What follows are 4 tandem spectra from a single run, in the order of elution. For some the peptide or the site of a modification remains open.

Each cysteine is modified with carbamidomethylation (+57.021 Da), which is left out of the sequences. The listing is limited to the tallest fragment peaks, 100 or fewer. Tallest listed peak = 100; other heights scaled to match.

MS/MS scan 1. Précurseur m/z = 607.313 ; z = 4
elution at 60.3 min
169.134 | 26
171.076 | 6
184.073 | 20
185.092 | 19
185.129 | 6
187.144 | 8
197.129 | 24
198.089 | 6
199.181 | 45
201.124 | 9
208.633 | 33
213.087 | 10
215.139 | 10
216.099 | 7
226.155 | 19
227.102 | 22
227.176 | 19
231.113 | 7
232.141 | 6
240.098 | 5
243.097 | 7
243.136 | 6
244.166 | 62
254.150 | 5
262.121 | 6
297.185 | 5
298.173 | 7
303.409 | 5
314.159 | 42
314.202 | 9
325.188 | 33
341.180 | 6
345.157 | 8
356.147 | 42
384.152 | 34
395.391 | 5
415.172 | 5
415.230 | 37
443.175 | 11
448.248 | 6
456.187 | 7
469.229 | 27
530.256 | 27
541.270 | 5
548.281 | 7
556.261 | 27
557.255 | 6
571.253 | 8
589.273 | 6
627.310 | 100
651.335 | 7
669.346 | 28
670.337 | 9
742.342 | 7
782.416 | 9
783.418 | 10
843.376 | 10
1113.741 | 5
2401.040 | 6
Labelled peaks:
244.166  y2 +PK
415.230  y4 +GN
530.256  y5 +D
627.310  y6 +P
314.159  y6^2
742.342  y7 +D
843.376  y8 +T
227.176  b2 +LI
669.346  b6
226.155  y2-H2O
341.180  y3-NH3
651.335  b6-H2O
199.181  a2
169.134  int PV-CO
185.092  int SP
187.144  int TL-CO
197.129  int PV
198.089  int GGT-H2O
201.124  int IS
213.087  int DP
215.139  int TL
216.099  int GGT
227.102  int PE
243.136  int EL
262.121  int FGG
325.188  int PVQ
356.147  int PEE
384.152  int PDGN
443.175  int SPEE
469.229  int PEEL
Match: LISPEELPVQFGGTLTDPDGNPK selected as M+2 [more likely than not, 80%]; else LISPEELPVQ[+0.9840]FGGTLTDPDGNPK selected as M+1 [less likely, 10%]
A deamidated peptide is hard to tell from a heavier isotope of the unmodified one.
Source protein: CRAL-TRIO domain-containing protein (SEC14L3, A0ABI8A7K4); Protein positions: 231-253

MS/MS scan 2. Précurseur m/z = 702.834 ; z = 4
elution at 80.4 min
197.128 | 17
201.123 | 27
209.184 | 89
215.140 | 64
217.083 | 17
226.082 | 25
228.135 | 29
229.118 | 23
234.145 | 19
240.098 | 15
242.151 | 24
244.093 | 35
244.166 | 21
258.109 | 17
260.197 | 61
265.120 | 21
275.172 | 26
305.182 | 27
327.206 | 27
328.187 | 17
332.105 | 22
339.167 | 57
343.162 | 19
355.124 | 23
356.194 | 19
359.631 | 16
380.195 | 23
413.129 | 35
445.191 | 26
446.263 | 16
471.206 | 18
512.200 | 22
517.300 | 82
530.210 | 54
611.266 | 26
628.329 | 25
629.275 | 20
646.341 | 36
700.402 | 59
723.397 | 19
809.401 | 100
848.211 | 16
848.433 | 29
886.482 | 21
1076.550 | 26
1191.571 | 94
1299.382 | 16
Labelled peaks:
260.197  y2 +LK
446.263  y4 +GE
517.300  y5 +A
646.341  y6 +E
809.401  y7 +Y
530.210  b5
629.275  b6 +V
628.329  y6-H2O
413.129  b4-H2O
512.200  b5-H2O
611.266  b6-H2O
240.098  int EAG-H2O
258.109  int EAG
328.187  int DLV
343.162  int QDV
356.194  int VQQ
445.191  int SEDL
Match: EADDVVSEDLVQQDVQDLYEAGELK selected as M+1 [more likely than not, 75%]; else EADDVVSEDLVQQDVQ[+0.9840]DLYEAGELK [less likely, 5%]; else none of these [less likely, 20%]
A deamidated peptide is hard to tell from a heavier isotope of the unmodified one.

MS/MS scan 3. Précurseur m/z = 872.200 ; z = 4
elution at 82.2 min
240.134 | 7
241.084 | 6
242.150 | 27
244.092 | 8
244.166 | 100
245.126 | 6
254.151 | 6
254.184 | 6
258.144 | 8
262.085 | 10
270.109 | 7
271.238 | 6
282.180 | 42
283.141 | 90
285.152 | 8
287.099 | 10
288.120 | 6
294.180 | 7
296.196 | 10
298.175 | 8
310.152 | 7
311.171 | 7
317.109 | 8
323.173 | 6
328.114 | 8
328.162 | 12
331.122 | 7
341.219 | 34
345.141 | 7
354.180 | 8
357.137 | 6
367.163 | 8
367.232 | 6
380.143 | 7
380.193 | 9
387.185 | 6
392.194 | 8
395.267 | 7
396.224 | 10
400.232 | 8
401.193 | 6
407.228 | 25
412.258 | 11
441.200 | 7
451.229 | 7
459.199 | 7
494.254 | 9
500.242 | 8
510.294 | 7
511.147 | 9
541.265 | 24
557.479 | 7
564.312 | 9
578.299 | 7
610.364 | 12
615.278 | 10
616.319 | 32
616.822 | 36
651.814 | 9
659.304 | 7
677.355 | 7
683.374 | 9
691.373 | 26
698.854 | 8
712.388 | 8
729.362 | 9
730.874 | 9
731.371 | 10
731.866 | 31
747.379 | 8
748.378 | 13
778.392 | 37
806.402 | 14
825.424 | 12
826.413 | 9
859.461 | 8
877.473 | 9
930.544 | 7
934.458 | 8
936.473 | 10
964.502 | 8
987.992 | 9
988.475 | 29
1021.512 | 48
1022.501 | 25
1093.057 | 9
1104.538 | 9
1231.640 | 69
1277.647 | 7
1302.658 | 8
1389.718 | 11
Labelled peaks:
244.166  y2 +PK
407.228  y3 +Y
691.373  y6 +GNL
806.402  y7 +D
934.458  y8 +Q
1021.512  y9 +S
1231.640  y11 +PI
616.319  y11^2
1302.658  y12 +A
1389.718  y13 +S
730.874  y14^2 +A
1093.057  y21^2
341.219  b3 +VIQ
412.258  b4 +A
712.388  b7 +QTA
859.461  b8 +F
270.109  int SEA-H2O
282.180  int PAI
283.141  int ANP
287.099  int DGN
288.120  int SEA
298.175  int PIS
328.162  int QAQ
331.122  int SQD
354.180  int ANPA
380.193  int PANP
395.267  int PAIL
396.224  int NPAI
451.229  int PANPA
564.312  int PANPAI
616.822  y11^2+i
731.371  y14^2+i
731.866  y14^2+2i
Match: VIQAQTAFSANPANPAILSEASAPISQDGNLYPK selected as M+2 [about even, 55%]; else VIQAQTAFSAN[+0.9840]PANPAILSEASAPISQDGNLYPK selected as M+1 [less likely, 25%]; else VIQAQTAFSANPAN[+0.9840]PAILSEASAPISQDGNLYPK selected as M+1 [less likely, 10%]
A deamidated peptide is hard to tell from a heavier isotope of the unmodified one.
Source protein: PDZ domain-containing protein (SDCBP, A0ABI7WBG1); Protein positions: 20-53

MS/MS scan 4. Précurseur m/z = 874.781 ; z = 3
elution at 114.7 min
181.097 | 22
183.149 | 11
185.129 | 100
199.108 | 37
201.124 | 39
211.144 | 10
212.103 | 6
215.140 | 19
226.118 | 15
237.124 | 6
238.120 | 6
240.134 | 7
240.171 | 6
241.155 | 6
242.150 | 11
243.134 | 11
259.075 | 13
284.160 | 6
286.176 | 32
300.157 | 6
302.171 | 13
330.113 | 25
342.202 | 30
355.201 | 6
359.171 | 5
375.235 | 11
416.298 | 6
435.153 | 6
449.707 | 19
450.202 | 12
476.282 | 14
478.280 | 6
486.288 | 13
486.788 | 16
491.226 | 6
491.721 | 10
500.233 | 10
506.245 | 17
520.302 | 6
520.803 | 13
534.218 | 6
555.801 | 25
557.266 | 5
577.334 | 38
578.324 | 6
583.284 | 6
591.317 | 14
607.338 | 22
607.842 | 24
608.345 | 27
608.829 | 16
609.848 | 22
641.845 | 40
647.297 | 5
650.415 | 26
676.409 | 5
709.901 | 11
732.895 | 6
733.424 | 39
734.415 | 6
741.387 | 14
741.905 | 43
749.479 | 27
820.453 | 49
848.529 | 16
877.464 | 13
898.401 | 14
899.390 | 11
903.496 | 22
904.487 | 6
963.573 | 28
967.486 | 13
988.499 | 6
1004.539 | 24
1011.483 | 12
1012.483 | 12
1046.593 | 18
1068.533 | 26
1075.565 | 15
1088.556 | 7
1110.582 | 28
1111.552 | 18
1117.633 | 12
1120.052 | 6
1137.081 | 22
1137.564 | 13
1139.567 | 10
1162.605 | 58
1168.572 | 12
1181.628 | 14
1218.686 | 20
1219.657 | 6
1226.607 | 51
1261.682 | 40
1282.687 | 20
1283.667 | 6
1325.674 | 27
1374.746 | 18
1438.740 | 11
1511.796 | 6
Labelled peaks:
375.235  y3 +SLR
476.282  y4 +T
577.334  y5 +T
676.409  y6 +V
733.424  y7 +G
820.453  y8 +S
967.486  y9 +M[+15.9949]
1068.533  y10 +T
1181.628  y11 +L
591.317  y11^2
185.129  b2 +LA
1139.567  b11
1438.740  b14 +LVS
903.496  y9-CH4SO
1004.539  y10-CH4SO
1117.633  y11-CH4SO
1111.552  a11
Match: LAAPSYGDLNHLVSLTM[+15.9949]SGVTTSLR selected as M+3 [highly likely, 85%]; else LAAPSYGDLN[+0.9840]HLVSLTM[+15.9949]SGVTTSLR selected as M+2 [less likely, 5%]
A deamidated peptide is hard to tell from a heavier isotope of the unmodified one.
Bond coverage: 11 of 24; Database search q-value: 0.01; Source protein: Tubulin beta chain (TUBB1, B5LX42); Protein positions: 217-241

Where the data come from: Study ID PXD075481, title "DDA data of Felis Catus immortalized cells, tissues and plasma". The sample under study is from Felis catus. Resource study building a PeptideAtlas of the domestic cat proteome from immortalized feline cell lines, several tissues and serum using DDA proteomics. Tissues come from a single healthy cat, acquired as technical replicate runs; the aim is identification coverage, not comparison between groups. Conditions of this sample: material: brain tissue; health: healthy. Protease: trypsin. Note that the data were acquired on Q Exactive HF with HCD fragmentation.